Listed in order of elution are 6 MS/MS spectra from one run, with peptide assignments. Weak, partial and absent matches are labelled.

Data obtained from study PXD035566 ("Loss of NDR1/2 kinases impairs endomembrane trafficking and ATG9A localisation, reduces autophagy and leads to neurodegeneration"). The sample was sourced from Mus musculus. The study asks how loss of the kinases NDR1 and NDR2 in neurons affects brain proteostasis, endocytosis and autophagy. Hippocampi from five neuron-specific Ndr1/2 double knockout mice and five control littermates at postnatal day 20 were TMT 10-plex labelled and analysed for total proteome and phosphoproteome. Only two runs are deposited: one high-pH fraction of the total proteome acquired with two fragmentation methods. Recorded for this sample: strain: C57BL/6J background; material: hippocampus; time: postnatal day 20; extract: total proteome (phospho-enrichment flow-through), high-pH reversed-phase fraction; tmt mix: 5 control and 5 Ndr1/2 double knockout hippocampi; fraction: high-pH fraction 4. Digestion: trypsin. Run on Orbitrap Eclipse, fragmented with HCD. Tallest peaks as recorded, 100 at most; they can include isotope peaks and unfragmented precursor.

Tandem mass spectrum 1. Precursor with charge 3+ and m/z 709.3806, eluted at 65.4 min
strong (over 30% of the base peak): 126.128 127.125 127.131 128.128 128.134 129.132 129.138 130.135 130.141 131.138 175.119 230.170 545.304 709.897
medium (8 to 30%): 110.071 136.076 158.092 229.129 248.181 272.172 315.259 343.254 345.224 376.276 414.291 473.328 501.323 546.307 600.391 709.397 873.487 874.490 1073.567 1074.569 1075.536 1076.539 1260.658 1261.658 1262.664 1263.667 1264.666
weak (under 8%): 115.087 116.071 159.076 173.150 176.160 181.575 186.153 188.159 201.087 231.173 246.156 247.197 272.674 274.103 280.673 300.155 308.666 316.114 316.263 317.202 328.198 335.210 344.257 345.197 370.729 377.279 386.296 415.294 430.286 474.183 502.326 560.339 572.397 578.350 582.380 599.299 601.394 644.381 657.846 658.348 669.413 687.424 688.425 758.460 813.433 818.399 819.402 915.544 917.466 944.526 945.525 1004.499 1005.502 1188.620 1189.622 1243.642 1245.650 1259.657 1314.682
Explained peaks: 376.276 is y1, 578.350 is y2, 345.197 is b1, 308.666 is b3++, 1314.682 is b9, 657.846 is b9++, 560.339 is y2-H2O, 599.299 is b3-NH3, 300.155 is b3-NH3++, 317.202 is a1, 136.076 is Y immonium, 230.170 is whole tag, 126.128 is reporter, 127.125 is reporter, 127.131 is reporter, 128.128 is reporter, 128.134 is reporter, 129.132 is reporter, 129.138 is reporter, 130.135 is reporter, 130.141 is reporter, 131.138 is reporter, 231.173 is whole tag 13C, 377.279 is y1 13C, 658.348 is b9++ 13C
Suggested sequence: [TMT6plex]-DRDITLQQDAYW[Oxidation]K[TMT6plex]
Estimated confidence: low, 40%
Other candidates: none
Precursor neutral mass: 2125.120 Da

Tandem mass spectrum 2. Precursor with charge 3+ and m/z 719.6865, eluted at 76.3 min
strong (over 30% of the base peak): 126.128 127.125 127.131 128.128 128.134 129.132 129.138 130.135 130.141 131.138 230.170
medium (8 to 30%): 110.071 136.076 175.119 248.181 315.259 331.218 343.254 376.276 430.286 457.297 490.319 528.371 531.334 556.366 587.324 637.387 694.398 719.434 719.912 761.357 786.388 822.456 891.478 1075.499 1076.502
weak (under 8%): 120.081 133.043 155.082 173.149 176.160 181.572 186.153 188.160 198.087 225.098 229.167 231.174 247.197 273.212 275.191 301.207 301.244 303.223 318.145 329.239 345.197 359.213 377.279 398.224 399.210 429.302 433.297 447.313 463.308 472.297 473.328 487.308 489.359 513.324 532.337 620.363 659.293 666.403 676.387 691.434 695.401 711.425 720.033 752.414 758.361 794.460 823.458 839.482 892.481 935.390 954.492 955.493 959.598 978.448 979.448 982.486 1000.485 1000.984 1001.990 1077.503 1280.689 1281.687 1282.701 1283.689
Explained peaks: 175.119 is y1, 399.210 is y3, 659.293 is y5, 758.361 is y6, 978.448 is y8, 1075.499 is y9, 331.218 is b1, 430.286 is b2, 531.334 is b3, 694.398 is b4, 822.456 is b5, 982.486 is b6, 513.324 is b3-H2O, 676.387 is b4-H2O, 303.223 is a1, 666.403 is a4, 794.460 is a5, 954.492 is a6, 318.145 is PGY internal, 110.071 is H immonium, 133.043 is C(cam) immonium, 136.076 is Y immonium, 230.170 is whole tag, 126.128 is reporter, 127.125 is reporter, 127.131 is reporter, 128.128 is reporter, 128.134 is reporter, 129.132 is reporter, 129.138 is reporter, 130.135 is reporter, 130.141 is reporter, 131.138 is reporter, 231.174 is whole tag 13C, 532.337 is b3 13C, 695.401 is b4 13C, 823.458 is b5 13C, 955.493 is a6 13C, 979.448 is y8 13C, 1076.502 is y9 13C, 1077.503 is y9 13C2
Suggested sequence: [TMT6plex]-TVTYQC[Carbamidomethyl]VPGYVMESHR selected as M+1
Estimated confidence: high, 99%
Other candidates: none
Backbone bonds with an ion: 12 of 15
Precursor neutral mass: 2156.038 Da (M+1 peak)

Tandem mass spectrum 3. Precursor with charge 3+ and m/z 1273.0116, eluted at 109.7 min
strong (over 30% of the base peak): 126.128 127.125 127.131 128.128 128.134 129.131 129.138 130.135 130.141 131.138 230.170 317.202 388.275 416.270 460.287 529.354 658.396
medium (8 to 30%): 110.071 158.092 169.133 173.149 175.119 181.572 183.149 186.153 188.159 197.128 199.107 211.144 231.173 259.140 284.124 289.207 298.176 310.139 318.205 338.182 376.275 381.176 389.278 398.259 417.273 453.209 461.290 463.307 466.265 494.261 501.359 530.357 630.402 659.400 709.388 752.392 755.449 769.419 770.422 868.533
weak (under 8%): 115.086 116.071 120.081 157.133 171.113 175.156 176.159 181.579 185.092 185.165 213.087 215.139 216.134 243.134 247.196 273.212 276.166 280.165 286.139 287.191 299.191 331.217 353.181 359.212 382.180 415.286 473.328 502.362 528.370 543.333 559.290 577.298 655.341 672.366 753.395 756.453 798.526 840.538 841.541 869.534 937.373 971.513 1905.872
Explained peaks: 175.119 is y1, 276.166 is y2, 460.287 is y4, 672.366 is y6, 769.419 is y7, 971.513 is y9, 317.202 is b1, 416.270 is b2, 529.354 is b3, 658.396 is b4, 755.449 is b5, 868.533 is b6, 158.092 is y1-NH3, 259.140 is y2-NH3, 655.341 is y6-NH3, 752.392 is y7-NH3, 398.259 is b2-H2O, 289.207 is a1, 388.275 is a2, 501.359 is a3, 630.402 is a4, 840.538 is a6, 169.133 is PV-CO internal, 171.113 is VA internal, 183.149 is PL-CO internal, 185.092 is SP internal, 197.128 is PV internal, 199.107 is TP internal, 211.144 is PL internal, 213.087 is PD internal, 215.139 is LT internal, 243.134 is IE internal, 280.165 is PVT-H2O internal, 284.124 is PDA internal, 286.139 is DVA internal, 298.176 is PVT internal, 310.139 is PPD internal, 381.176 is PPDA internal, 494.261 is PPDAL internal, 230.170 is whole tag, 126.128 is reporter, 127.125 is reporter, 127.131 is reporter, 128.128 is reporter, 128.134 is reporter, 129.131 is reporter, 129.138 is reporter, 130.135 is reporter, 130.141 is reporter, 131.138 is reporter, 231.173 is whole tag 13C, 318.205 is b1 13C, 382.180 is PPDA internal 13C, 389.278 is a2 13C, 417.273 is b2 13C, 461.290 is y4 13C, 502.362 is a3 13C, 530.357 is b3 13C, 659.400 is b4 13C, 753.395 is y7-NH3 13C, 756.453 is b5 13C, 770.422 is y7 13C, 841.541 is a6 13C, 869.534 is b6 13C
Suggested sequence: [TMT6plex]-SVIEPLPVTPTRDVATSPISPTENNTTPPDALTR selected as M+1
Estimated confidence: fairly high, 90%
Other candidates: none
Backbone bonds with an ion: 12 of 33
Precursor neutral mass: 3816.013 Da (M+1 peak)

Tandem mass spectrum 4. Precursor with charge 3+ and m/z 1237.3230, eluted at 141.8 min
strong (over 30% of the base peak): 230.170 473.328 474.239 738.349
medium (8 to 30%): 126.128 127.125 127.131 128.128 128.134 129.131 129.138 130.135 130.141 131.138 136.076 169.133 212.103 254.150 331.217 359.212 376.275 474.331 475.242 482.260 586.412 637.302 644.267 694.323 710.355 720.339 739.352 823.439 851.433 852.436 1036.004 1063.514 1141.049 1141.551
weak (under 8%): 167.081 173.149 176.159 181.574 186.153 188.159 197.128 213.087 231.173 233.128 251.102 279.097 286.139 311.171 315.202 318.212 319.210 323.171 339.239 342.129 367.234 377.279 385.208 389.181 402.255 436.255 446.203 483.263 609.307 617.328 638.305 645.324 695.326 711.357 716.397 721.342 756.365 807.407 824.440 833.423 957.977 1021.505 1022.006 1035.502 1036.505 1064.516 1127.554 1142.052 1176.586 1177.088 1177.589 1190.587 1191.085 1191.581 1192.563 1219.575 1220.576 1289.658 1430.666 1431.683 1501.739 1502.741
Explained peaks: 376.275 is y1, 473.328 is y2, 586.412 is y3, 359.212 is b1, 474.239 is b2, 637.302 is b3, 738.349 is b4, 851.433 is b5, 1063.514 is b7, 1192.563 is b8, 756.365 is b10++, 1035.502 is b15++, 1141.049 is b17++, 1190.587 is b18++, 720.339 is b4-H2O, 833.423 is b5-H2O, 331.217 is a1, 609.307 is a3, 710.355 is a4, 823.439 is a5, 169.133 is VP-CO internal, 197.128 is VP internal, 212.103 is PN internal, 213.087 is PD internal, 251.102 is DY-CO internal, 254.150 is PVG internal, 279.097 is DY internal, 286.139 is GID internal, 311.171 is PNV internal, 342.129 is PDE internal, 367.234 is PVGI internal, 385.208 is VGID internal, 389.181 is PYQ internal, 446.203 is GPYQ internal, 482.260 is PVGID internal, 645.324 is PVGIDY internal, 136.076 is Y immonium, 230.170 is whole tag, 126.128 is reporter, 127.125 is reporter, 127.131 is reporter, 128.128 is reporter, 128.134 is reporter, 129.131 is reporter, 129.138 is reporter, 130.135 is reporter, 130.141 is reporter, 131.138 is reporter, 231.173 is whole tag 13C, 377.279 is y1 13C, 474.331 is y2 13C, 475.242 is b2 13C, 483.263 is PVGID internal 13C, 638.305 is b3 13C, 711.357 is a4 13C, 721.342 is b4-H2O 13C, 739.352 is b4 13C, 824.440 is a5 13C, 852.436 is b5 13C, 1036.004 is b15++ 13C, 1036.505 is b15++ 13C2, 1064.516 is b7 13C, 1141.551 is b17++ 13C, 1142.052 is b17++ 13C2, 1191.085 is b18++ 13C, 1191.581 is b18++ 13C2
Suggested sequence: [TMT6plex]-EDYTIPDEYRIGPYQPNVPVGIDYVIPK[TMT6plex] selected as M+1
Estimated confidence: high, 99%
Other candidates: none
Backbone bonds with an ion: 14 of 27
Precursor neutral mass: 3708.947 Da (M+1 peak)

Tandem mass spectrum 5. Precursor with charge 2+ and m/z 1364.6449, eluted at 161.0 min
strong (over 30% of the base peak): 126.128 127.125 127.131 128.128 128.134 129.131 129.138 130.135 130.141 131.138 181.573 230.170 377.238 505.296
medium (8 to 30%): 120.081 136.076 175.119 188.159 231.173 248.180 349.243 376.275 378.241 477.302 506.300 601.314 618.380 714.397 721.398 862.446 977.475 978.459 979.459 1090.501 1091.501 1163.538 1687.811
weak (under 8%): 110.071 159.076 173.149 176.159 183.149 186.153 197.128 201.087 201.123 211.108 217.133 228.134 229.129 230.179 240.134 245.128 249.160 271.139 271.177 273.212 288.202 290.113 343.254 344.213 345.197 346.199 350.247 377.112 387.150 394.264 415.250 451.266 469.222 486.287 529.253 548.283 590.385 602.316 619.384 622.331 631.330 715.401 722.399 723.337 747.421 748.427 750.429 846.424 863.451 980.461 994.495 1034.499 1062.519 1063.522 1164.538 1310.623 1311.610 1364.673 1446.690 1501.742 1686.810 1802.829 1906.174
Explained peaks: 175.119 is y1, 288.202 is y2, 451.266 is y3, 622.331 is y5, 721.398 is y6, 994.495 is y9, 377.238 is b1, 505.296 is b2, 618.380 is b3, 747.421 is b4, 862.446 is b5, 977.475 is b6, 1034.499 is b7, 1163.538 is b8, 271.177 is y2-NH3, 548.283 is y4-NH3, 1686.810 is y15-CH4SO, 349.243 is a1, 477.302 is a2, 590.385 is a3, 271.139 is VGN internal, 120.081 is F immonium, 136.076 is Y immonium, 230.170 is whole tag, 126.128 is reporter, 127.125 is reporter, 127.131 is reporter, 128.128 is reporter, 128.134 is reporter, 129.131 is reporter, 129.138 is reporter, 130.135 is reporter, 130.141 is reporter, 131.138 is reporter, 231.173 is whole tag 13C, 350.247 is a1 13C, 378.241 is b1 13C, 506.300 is b2 13C, 619.384 is b3 13C, 722.399 is y6 13C, 748.427 is b4 13C, 863.451 is b5 13C, 1164.538 is b8 13C, 1687.811 is y15-CH4SO 13C
Suggested sequence: [TMT6plex]-FQLEDDGEFYM[Oxidation]IGSEVGNYLR selected as M+1
Estimated confidence: high, 99%
Other candidates: none
Backbone bonds with an ion: 14 of 20
Precursor neutral mass: 2727.275 Da (M+1 peak)

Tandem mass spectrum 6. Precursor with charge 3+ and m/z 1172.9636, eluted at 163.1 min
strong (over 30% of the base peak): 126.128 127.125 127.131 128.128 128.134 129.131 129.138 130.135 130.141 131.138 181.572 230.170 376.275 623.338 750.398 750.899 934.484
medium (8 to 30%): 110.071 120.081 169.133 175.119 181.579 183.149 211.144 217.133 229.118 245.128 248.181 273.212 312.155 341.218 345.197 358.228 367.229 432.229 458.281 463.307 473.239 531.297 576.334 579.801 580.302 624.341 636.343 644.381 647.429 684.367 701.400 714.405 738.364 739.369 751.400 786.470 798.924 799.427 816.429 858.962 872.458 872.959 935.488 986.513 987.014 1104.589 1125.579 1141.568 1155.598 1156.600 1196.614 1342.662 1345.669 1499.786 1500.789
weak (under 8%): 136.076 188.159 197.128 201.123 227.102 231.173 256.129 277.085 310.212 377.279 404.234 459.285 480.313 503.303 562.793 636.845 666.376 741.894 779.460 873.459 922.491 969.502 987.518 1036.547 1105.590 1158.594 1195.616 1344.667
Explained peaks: 376.275 is y1, 463.307 is y2, 623.338 is y3, 738.364 is y4, 934.484 is y6, 1104.589 is y8, 345.197 is b1, 432.229 is b2, 531.297 is b3, 644.381 is b4, 701.400 is b5, 816.429 is b6, 1158.594 is b9, 579.801 is b9++, 636.343 is b10++, 1499.786 is b12, 750.398 is b12++, 798.924 is b13++, 872.458 is b14++, 986.513 is b16++, 1141.568 is b9-NH3, 684.367 is b11-NH3++, 404.234 is a2, 503.303 is a3, 169.133 is PV-CO internal, 183.149 is LP-CO internal, 197.128 is PV internal, 201.123 is ID-CO internal, 211.144 is LP internal, 217.133 is PF-CO internal, 229.118 is ID internal, 245.128 is PF internal, 310.212 is LPV internal, 312.155 is PVD internal, 473.239 is IDPF internal, 120.081 is F immonium, 230.170 is whole tag, 126.128 is reporter, 127.125 is reporter, 127.131 is reporter, 128.128 is reporter, 128.134 is reporter, 129.131 is reporter, 129.138 is reporter, 130.135 is reporter, 130.141 is reporter, 131.138 is reporter, 231.173 is whole tag 13C, 377.279 is y1 13C, 580.302 is b9++ 13C, 624.341 is y3 13C, 636.845 is b10++ 13C, 739.369 is y4 13C, 750.899 is b12++ 13C, 751.400 is b12++ 13C2, 799.427 is b13++ 13C, 872.959 is b14++ 13C, 873.459 is b14++ 13C2, 935.488 is y6 13C, 987.014 is b16++ 13C, 987.518 is b16++ 13C2, 1105.590 is y8 13C, 1500.789 is b12 13C
Suggested sequence: [TMT6plex]-DSVLGDRGEIIDPFVEVEVIGLPVDC[Carbamidomethyl]SK[TMT6plex] selected as M+1
Estimated confidence: high, 99%
Other candidates: none
Backbone bonds with an ion: 18 of 27
Precursor neutral mass: 3515.869 Da (M+1 peak)